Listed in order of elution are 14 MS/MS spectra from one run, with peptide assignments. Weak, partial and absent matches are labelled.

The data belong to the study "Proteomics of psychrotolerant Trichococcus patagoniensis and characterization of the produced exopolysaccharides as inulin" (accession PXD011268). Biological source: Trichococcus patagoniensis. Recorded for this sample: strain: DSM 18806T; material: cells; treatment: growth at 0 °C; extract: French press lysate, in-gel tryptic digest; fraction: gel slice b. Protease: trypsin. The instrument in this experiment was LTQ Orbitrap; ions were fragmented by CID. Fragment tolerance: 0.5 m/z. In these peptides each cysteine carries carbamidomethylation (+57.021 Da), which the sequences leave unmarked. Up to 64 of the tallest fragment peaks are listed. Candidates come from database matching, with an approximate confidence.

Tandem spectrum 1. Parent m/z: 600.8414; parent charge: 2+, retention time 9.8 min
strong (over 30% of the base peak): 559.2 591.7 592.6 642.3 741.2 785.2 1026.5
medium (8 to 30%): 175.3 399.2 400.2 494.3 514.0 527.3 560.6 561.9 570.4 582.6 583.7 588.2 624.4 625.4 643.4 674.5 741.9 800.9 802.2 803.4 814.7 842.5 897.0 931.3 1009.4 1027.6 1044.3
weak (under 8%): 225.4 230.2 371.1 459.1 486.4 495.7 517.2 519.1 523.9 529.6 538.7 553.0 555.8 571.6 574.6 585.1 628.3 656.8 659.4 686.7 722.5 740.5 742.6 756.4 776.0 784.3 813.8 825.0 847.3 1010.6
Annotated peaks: y5 at 559.2, y6 +D at 674.5, y8 +EK at 931.3, y9 +I at 1044.3, b3 +RIE at 399.2, b4 +K at 527.3, b5 +D at 642.3, b9 at 1026.5, y3-NH3 at 400.2, b5-NH3 at 625.4, b9-NH3 at 1009.4, a3 at 371.1, a7 at 756.4, b9^2+ or y9-H2O^2+ at 514.0, precursor-H2O^2+ at 591.7, b5 iso1 at 643.4, b9 iso1 at 1027.6
Ranked matches: {"RIEKDAALER": 0.99}
Precursor mass error: +5.0 ppm | Bond coverage: 6 of 9

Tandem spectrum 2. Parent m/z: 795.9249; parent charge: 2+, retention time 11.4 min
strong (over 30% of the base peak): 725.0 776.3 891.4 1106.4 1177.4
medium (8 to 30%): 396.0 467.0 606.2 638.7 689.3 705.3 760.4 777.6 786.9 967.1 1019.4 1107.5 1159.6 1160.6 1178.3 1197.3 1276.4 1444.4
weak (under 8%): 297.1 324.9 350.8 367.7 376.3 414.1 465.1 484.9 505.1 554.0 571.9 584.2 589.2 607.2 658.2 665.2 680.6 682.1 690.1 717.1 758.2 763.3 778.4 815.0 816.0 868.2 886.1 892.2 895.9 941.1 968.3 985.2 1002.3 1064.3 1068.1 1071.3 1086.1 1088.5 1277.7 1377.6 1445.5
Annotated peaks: y4 at 505.1, y5 +T at 606.2, y6 +V at 705.3, y7 +A at 776.3, y8 +D at 891.4, y9 +Q at 1019.4, y10 +S at 1106.4, y11 +A at 1177.4, y12 +V at 1276.4, y12^2+ at 638.7, y13 +T at 1377.6, y13^2+ at 689.3, y14^2+ +A at 725.0, y15^2+ +A at 760.4, b5 at 414.1, b11 at 985.2, y7-H2O at 758.2, y9-NH3 at 1002.3, y10-H2O at 1088.5, b4-H2O at 297.1, b5-H2O at 396.0, b6-H2O at 467.0, b8-H2O at 682.1, b13-H2O at 1197.3, precursor-H2O^2+ at 786.9, y5 iso1 at 607.2, y8 iso1 at 892.2, y10 iso1 at 1107.5, y11 iso1 at 1178.3
Ranked matches: {"AAATVASQDAVTEKTK": 0.99}
Precursor mass error: +5.8 ppm | Bond coverage: 12 of 15

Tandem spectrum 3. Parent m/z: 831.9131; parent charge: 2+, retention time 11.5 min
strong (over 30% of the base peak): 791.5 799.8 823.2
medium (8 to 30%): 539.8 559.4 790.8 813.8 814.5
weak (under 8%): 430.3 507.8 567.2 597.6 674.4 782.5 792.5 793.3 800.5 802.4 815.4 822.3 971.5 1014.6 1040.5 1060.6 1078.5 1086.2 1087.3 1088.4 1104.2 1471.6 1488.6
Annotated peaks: y3 +VRR at 430.3, y4 +E at 559.4, y5 +D at 674.4, y6 +K at 802.4, y8 +M(+15.99)E at 1078.5, y8^2+ at 539.8, y9^2+ +D at 597.6, b12 at 1488.6, b5-H2O at 567.2, b8-H2O at 971.5, b9-NH3 at 1087.3, b12-NH3 at 1471.6, precursor-H2O^2+ at 823.2, b9-NH3 iso1 at 1088.4
Ranked matches: {"QIVEDM(+15.99)EKDEVRR": 0.99}
Precursor mass error: +4.4 ppm | Bond coverage: 7 of 12

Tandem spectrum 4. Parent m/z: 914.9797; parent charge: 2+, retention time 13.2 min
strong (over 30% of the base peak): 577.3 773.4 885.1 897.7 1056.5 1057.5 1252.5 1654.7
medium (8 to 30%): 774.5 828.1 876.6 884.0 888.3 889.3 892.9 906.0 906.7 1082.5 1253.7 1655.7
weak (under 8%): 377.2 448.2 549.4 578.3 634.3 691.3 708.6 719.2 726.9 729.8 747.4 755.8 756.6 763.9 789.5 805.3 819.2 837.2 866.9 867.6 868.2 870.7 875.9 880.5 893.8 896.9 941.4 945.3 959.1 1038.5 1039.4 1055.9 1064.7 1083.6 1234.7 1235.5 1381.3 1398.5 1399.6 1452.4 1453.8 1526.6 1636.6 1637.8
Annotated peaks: y6 at 773.4, y7 +D at 888.3, y8 +G at 945.3, y9 +H at 1082.5, y11 +GI at 1252.5, y13^2+ +AE at 726.9, b3 +GYR at 377.2, b4 +A at 448.2, b5 +E at 577.3, b6 +G at 634.3, b7 +I at 747.4, b9 +HG at 941.4, b10 +D at 1056.5, b13 +LTQ at 1398.5, b14 +Q at 1526.6, b15 +K at 1654.7, b15^2+ at 828.1, y11-H2O at 1234.7, y11-NH3 at 1235.5, b10-H2O at 1038.5, b15-NH3 at 1637.8, a7 at 719.2, precursor-H2O^2+ at 906.0, precursor-NH3^2+ at 906.7, b5 iso1 at 578.3, y6 iso1 at 774.5, b10 iso1 at 1057.5, y9 iso1 at 1083.6, y11 iso1 at 1253.7, b13 iso1 at 1399.6, b15 iso1 at 1655.7
Ranked matches: {"GYRAEGIHGDLTQQKR": 0.99}
Precursor mass error: +5.9 ppm | Bond coverage: 11 of 15

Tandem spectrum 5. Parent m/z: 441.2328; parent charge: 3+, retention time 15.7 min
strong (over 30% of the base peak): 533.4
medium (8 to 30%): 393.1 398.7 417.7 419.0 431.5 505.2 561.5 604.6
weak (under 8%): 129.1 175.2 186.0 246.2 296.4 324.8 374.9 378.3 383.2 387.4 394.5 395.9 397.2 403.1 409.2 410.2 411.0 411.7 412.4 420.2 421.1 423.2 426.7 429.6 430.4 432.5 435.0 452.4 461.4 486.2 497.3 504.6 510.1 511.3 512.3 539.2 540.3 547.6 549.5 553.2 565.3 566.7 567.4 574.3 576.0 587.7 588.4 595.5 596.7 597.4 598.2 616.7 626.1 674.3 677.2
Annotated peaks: y1 +R at 175.2, y7^2+ at 419.0, y9^2+ +GD at 505.2, y10^2+ +G at 533.4, y11^2+ +K at 597.4, y11^3+ at 398.7, y12^3+ +G at 417.7, b6 at 486.2, b8 +GM at 674.3, b12^2+ at 574.3
Ranked matches: {"AGKGGDGMVAFRR": 0.99}
Precursor mass error: +3.4 ppm | Bond coverage: 7 of 12

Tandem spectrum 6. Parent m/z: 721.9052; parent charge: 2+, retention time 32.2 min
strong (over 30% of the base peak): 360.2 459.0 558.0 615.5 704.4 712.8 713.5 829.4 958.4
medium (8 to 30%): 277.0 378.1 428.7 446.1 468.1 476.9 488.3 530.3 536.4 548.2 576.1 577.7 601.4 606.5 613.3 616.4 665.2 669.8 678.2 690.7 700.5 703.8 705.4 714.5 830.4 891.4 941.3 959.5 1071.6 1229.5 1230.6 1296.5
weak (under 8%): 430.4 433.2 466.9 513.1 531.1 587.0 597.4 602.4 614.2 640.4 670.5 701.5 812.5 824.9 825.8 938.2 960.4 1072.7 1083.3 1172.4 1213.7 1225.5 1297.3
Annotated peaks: y4 at 488.3, y5 +L at 601.4, y6 +V at 700.5, y7 +E at 829.4, y8 +E at 958.4, y9 +I at 1071.6, y9^2+ at 536.4, y10 +T at 1172.4, y10^2+ at 587.0, y11 +G at 1229.5, y11^2+ at 615.5, y12^2+ +V at 665.2, b11 at 1225.5, b11^2+ at 613.3, b12 +A at 1296.5, y7-NH3 at 812.5, b5-NH3 at 468.1, b6-NH3 at 597.4, precursor-H2O^2+ at 712.8, y5 iso1 at 602.4, y6 iso1 at 701.5, y7 iso1 at 830.4, y8 iso1 at 959.5, y9 iso1 at 1072.7, y11 iso1 at 1230.6, b12 iso1 at 1297.3
Ranked matches: {"NVGTIEEVLNRAK": 0.99}
Precursor mass error: +4.8 ppm | Bond coverage: 11 of 12

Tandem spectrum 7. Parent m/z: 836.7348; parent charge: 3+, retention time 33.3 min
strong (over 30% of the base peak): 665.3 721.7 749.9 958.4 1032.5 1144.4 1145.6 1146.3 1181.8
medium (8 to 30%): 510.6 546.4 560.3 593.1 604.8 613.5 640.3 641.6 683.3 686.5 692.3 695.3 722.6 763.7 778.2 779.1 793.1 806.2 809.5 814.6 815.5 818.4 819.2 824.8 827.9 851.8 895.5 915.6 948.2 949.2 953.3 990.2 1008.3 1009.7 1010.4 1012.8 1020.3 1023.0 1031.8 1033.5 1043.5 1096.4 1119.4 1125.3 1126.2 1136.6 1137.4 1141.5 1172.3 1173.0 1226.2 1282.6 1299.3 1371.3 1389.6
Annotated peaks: y5 at 593.1, y7 +NV at 806.2, y8 +M(+15.99) at 953.3, y9 +G at 1010.4, y10 +D at 1125.3, y11 +T at 1226.2, y11^2+ at 613.5, y12 +Y at 1389.6, y12^2+ at 695.3, y14^2+ +FV at 818.4, b8 at 1020.3, b8^2+ at 510.6, b9 +V at 1119.4, b9^2+ at 560.3, b10 +Y at 1282.6, b10^2+ at 641.6, b12^2+ +TD at 749.9, b13^2+ +G at 778.2, b14^2+ +M(+15.99) at 851.8, b16^2+ +NV at 958.4, b17^2+ +M(+15.99) at 1032.5, b18^2+ +E at 1096.4, b19^2+ +V at 1146.3, b20^2+ +A at 1181.8, y6 or b11^2+ at 692.3, y10 iso1 at 1126.2
Ranked matches: {"FRELPETFVYTDGM(+15.99)NVM(+15.99)EVAK": 0.99}
Precursor mass error: +4.5 ppm | Bond coverage: 13 of 20

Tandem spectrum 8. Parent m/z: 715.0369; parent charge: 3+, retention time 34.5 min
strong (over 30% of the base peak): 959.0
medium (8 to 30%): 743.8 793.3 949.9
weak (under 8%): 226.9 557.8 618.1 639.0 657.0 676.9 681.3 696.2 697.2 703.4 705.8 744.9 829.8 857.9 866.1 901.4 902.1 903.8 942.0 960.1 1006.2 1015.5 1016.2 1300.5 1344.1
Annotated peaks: y13^2+ at 743.8, y14^2+ +V at 793.3, y15^2+ +E at 857.9, y16^2+ +S at 901.4, y17^2+ +D at 959.0, y18^2+ +L at 1015.5, b2 +LL at 226.9, b6 at 657.0, y17-H2O^2+ at 949.9
Ranked matches: {"LLDSEVAAEAIELRNEQKD": 0.90}
Precursor mass error: +3.9 ppm | Bond coverage: 6 of 18

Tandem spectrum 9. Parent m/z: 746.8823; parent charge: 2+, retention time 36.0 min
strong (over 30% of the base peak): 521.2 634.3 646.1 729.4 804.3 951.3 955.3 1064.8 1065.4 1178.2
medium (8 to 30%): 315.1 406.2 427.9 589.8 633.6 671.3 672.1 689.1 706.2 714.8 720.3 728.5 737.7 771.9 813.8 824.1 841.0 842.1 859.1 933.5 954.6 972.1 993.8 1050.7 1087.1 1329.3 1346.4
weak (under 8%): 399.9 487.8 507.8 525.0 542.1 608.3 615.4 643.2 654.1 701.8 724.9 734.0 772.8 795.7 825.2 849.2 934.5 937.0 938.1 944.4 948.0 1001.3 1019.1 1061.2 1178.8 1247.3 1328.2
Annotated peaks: y3 +CVK at 406.2, y4 +D at 521.2, y5 +L at 634.3, y7 +GI at 804.3, y8 +M(+15.99) at 951.3, y9 +N at 1065.4, y10 +L at 1178.2, y10^2+ at 589.8, y11^2+ +L at 646.1, b3 +SNL at 315.1, b4 +L at 427.9, b5 +N at 542.1, b6 +M(+15.99) at 689.1, b8 +GI at 859.1, b9 +L at 972.1, b11 +DC at 1247.3, b12 +V at 1346.4, b6-H2O at 671.3, b6-NH3 at 672.1, b9-NH3 at 955.3, a9 at 944.4, precursor-H2O^2+ at 737.7
Ranked matches: {"SNLLNM(+15.99)GILDCVK": 0.99}
Precursor mass error: +5.0 ppm | Bond coverage: 10 of 12

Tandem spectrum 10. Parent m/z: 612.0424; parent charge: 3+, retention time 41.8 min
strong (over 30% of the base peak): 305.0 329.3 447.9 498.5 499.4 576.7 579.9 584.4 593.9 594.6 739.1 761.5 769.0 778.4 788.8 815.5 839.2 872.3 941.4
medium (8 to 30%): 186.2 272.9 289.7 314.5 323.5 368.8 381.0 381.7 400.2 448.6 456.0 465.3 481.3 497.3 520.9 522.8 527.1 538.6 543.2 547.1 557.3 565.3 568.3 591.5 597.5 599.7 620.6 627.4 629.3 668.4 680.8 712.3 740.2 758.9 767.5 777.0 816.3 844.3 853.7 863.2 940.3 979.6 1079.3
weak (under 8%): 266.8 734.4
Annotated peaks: y8^2+ at 447.9, y9^2+ +T at 498.5, y13^2+ at 712.3, b11^2+ at 576.7, b5-H2O at 465.3
Ranked matches: {"VAQIALDKTPDLLPVLK": 0.90}
Precursor mass error: +4.3 ppm | Bond coverage: 4 of 16

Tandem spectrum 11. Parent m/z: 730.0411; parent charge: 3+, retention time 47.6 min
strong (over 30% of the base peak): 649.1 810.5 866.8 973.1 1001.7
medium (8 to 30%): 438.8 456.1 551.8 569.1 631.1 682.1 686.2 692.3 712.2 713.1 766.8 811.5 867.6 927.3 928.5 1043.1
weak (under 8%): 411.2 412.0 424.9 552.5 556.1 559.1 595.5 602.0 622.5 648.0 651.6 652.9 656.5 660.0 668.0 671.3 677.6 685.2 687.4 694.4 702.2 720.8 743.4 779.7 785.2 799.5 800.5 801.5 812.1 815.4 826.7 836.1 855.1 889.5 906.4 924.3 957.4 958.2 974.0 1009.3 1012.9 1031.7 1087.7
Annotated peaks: y5 at 686.2, y7 +EI at 928.5, y8 +D at 1043.1, y12^2+ at 766.8, y13^2+ +S at 810.5, y14^2+ +L at 866.8, y15^2+ +D at 924.3, y16^2+ +P at 973.1, y16^3+ at 649.1, y17^2+ +G at 1001.7, b4 at 456.1, b5 +L at 569.1, b11^2+ at 631.1, b16^2+ at 957.4
Ranked matches: {"WGPDLSTLKFDEITYFQK": 0.99}
Precursor mass error: +5.8 ppm | Bond coverage: 10 of 17

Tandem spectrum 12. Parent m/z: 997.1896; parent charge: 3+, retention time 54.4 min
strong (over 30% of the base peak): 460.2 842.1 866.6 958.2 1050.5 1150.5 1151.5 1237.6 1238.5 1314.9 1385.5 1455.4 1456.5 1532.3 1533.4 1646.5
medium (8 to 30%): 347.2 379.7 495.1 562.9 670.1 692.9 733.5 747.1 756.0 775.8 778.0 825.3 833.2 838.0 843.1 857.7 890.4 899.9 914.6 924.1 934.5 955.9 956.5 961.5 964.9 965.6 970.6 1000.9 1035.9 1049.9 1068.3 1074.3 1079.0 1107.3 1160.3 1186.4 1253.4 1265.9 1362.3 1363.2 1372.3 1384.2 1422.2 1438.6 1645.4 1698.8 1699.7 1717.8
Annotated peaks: y4 at 460.2, y7 +YPL at 833.2, y8 +G at 890.4, y9 +A at 961.5, b13 at 1385.5, b18^2+ at 958.2, b20^2+ +LA at 1050.5, b21^2+ +G at 1079.0, b22^2+ +Y at 1160.3, b24^2+ +PL at 1265.9, b22-H2O^2+ at 1151.5, y26^3+ or b17-H2O^2+ at 899.9, b25^2+ or b12 at 1314.9
Ranked matches: {"EYIPAVEAGLRDAMENGVLAGYPLVDVK": 0.90}
Precursor mass error: +6.8 ppm | Bond coverage: 7 of 27

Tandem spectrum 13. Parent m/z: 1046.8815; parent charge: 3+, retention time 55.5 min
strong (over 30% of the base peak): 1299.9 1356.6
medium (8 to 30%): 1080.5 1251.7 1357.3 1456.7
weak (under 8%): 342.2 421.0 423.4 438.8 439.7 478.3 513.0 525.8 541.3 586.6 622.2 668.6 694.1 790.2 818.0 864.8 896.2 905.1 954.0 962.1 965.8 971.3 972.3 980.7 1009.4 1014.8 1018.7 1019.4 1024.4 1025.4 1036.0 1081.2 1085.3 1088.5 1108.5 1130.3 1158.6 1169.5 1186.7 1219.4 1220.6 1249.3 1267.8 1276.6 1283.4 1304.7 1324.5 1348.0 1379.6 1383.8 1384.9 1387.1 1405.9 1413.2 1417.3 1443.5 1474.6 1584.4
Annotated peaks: y9 at 1009.4, y18^2+ at 980.7, y20^2+ +AE at 1080.5, y21^2+ +V at 1130.3, y22^2+ +L at 1186.7, y24^2+ +PE at 1299.9, y25^2+ +N at 1356.6, y26^2+ +L at 1413.2, y27^2+ +S at 1456.7, b5 at 541.3
Ranked matches: {"LLSLNPELVAEVTAAYGEKMTAAIM(+15.99)TEEK": 0.45, "LLSLNPELVAEVTAAYGEKM(+15.99)TAAIMTEEK": 0.40}

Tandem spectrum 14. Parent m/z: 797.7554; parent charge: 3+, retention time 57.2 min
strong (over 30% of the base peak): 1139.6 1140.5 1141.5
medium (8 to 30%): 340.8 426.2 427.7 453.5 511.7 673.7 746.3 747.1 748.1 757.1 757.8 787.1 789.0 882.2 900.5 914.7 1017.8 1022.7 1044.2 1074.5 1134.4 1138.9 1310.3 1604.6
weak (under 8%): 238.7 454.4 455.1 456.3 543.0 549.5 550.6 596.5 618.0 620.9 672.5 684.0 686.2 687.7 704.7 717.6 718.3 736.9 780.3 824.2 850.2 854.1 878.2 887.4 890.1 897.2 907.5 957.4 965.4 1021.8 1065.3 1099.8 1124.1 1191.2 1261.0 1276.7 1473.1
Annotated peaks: y4 at 543.0, y6 +PF at 787.1, y7 +L at 900.5, y8 +G at 957.4, y14^2+ at 757.8, y16^2+ +M(+15.99)I at 887.4, b5 at 618.0, b7 +M(+15.99)I at 878.2, b8 +S at 965.4, b10 +PE at 1191.2, b13^2+ +VGS at 717.6, b14^2+ +G at 746.3, b15 +L at 1604.6, b19^2+ at 1074.5, y7-H2O at 882.2, y13-H2O^2+ at 704.7, b6-H2O at 747.1, b19-H2O^2+ at 1065.3, a7 at 850.2, y14-H2O^2+ or b6-NH3 at 748.1, b18^2+ or y18^2+ at 1017.8, y9 or b9-H2O at 1044.2
Ranked matches: {"ELDLFM(+15.99)ISPEVGSGLPFWLPK": 0.99}
Precursor mass error: +8.8 ppm | Bond coverage: 9 of 20